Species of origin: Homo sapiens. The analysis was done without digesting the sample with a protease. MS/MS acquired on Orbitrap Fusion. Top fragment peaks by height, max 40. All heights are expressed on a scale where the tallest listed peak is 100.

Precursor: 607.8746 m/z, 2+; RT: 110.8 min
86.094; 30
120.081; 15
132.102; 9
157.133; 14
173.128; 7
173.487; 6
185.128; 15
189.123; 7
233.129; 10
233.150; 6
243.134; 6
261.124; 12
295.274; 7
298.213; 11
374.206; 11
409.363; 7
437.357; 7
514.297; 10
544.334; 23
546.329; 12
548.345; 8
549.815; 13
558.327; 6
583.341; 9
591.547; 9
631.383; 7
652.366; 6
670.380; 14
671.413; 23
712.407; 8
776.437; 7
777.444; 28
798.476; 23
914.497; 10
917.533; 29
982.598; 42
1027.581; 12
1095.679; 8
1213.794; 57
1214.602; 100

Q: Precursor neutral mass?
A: Neutral mass = 2 × (m/z − 1.00728) = 1213.735 Da.

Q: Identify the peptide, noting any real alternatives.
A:
  AIIPYIPTLIT: confident, 99%

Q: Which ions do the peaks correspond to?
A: 86.09 L/I immonium; 157.13 a2; 185.13 b2; 233.15 y2; 298.21 b3; 374.21 internal IPY; 544.33 y5; 558.33 b5; 671.41 b6; 917.53 y8; 982.60 b9; 1095.68 b10

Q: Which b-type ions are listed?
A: b2, b3, b5, b6, b9 and b10.

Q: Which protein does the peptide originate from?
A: Exportin-2 (CSE1L, P55060), residues 586 to 596.